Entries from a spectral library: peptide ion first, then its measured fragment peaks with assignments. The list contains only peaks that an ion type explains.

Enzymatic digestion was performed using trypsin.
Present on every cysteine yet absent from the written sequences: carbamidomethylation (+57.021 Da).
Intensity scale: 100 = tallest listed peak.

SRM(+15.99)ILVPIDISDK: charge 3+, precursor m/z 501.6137
129.103 64 y1-H2O
130.086 24 y1-NH3
147.113 37 y1
262.139 14 y2
326.170 33 int. PID
349.171 36 y3
394.213 60 y7++
476.261 16 a4
504.260 38 b4
553.344 38 b5-CH4SO
577.284 29 y5
617.340 100 b5
690.362 44 y6
787.409 50 y7
Estimated probability: 99%